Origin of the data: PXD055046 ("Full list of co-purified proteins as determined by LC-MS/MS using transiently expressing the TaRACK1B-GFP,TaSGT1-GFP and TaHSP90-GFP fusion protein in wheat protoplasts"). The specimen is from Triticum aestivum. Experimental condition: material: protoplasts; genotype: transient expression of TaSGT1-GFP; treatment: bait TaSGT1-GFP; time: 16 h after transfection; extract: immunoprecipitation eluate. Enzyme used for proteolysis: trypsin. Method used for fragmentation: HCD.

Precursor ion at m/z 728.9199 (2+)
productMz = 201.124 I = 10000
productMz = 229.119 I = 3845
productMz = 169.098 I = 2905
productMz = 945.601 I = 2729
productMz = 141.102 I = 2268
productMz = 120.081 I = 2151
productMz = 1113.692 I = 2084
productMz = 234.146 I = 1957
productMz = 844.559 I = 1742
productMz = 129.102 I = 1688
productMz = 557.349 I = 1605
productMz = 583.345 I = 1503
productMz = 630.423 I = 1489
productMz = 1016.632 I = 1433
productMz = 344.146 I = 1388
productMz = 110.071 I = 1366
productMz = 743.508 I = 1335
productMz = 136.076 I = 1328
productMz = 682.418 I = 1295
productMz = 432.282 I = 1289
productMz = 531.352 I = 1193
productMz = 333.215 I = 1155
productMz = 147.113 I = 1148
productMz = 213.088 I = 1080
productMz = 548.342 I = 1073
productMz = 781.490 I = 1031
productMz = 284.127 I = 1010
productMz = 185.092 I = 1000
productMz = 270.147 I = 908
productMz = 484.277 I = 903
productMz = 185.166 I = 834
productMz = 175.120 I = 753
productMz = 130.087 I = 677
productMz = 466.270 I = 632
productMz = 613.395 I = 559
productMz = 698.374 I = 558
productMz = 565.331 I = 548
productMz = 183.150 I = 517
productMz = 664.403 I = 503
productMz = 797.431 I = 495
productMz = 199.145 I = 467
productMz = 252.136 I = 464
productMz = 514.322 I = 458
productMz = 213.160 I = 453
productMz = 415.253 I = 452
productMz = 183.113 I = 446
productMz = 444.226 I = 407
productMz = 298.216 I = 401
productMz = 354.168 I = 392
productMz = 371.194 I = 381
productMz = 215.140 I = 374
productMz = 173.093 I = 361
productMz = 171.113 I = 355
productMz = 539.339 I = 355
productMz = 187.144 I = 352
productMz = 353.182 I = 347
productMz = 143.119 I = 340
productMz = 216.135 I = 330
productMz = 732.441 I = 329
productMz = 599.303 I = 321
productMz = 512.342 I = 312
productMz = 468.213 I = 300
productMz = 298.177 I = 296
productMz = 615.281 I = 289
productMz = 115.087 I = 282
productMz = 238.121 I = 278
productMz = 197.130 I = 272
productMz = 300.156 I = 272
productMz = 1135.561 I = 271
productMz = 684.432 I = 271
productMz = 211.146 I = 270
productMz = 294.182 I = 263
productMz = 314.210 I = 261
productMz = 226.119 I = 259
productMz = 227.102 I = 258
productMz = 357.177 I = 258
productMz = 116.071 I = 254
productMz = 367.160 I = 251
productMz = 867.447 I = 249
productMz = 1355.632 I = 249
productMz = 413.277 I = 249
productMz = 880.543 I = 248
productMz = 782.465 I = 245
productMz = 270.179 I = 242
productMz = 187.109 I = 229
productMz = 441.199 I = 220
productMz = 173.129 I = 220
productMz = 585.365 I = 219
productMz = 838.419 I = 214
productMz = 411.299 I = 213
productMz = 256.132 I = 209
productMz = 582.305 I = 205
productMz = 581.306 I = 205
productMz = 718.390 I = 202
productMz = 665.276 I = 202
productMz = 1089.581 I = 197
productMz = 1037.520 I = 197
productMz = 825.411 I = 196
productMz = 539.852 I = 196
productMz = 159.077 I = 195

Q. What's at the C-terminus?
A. The residue is lysine (K).

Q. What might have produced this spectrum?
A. DLDPATTLVVVVSK (confidence 0.99)

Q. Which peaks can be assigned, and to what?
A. y1 (147.113), y2 (234.146), y3 (333.215), y4 (432.282), y5 (531.352), y6 (630.423), y7 (743.508), y8 (844.559), y9 (945.601), y10 (1016.632), y11 (1113.692), y11²⁺ (557.349), b2 (229.119), b3 (344.146), b4 (441.199), y1-H2O (129.102), y1-NH3 (130.087), y2-H2O (216.135), y4-NH3 (415.253), y5-NH3 (514.322), y6-NH3 (613.395), y11-H2O²⁺ (548.342), a2 (201.124), int PA-CO (141.102), int PA (169.098), int AT (173.093), int DP-CO (185.092), int LV-CO (185.166), int VS (187.109), int TL-CO (187.144), int TL-H2O (197.130), int VV (199.145), int DP (213.088), int LV (213.160), int TL (215.140), int PAT-H2O (252.136), int PAT (270.147), int DPA (284.127), int VVV (298.216), int TLV (314.210), int PATT (371.194), int LVVV (411.299), int TLVV (413.277), int PATTL (484.277), int PATTLV (583.345)

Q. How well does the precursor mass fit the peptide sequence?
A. The calculated m/z comes out at 728.9165, for an error of +4.7 ppm.

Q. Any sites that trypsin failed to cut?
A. No missed sites.